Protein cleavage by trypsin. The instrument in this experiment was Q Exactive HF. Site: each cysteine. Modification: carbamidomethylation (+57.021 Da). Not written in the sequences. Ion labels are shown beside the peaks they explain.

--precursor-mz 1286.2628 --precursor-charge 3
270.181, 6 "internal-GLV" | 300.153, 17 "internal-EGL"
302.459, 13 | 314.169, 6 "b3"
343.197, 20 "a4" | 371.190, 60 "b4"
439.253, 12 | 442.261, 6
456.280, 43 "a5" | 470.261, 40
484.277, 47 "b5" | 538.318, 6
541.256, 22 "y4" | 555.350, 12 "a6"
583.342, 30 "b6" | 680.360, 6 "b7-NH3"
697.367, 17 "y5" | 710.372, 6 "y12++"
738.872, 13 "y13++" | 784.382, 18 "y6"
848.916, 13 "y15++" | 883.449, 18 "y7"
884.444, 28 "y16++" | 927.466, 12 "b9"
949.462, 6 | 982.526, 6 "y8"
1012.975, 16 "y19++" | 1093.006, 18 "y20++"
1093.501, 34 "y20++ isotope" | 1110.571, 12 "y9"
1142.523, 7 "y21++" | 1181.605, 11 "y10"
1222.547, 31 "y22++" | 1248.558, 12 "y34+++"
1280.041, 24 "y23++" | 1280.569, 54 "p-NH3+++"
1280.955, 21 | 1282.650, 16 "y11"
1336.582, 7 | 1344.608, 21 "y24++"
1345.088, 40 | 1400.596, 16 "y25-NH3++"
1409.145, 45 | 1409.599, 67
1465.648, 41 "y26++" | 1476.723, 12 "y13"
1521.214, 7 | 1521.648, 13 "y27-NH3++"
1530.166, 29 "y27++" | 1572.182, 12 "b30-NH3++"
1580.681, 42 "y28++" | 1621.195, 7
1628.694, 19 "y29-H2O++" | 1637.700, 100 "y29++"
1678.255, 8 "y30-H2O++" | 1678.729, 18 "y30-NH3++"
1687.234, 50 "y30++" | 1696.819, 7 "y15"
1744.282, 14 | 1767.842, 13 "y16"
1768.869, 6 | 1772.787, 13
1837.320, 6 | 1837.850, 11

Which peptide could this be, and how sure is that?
{"IAEGLVNTEIEEDCVCGAEAGYGHTAQVVSRPHCK": "99%"}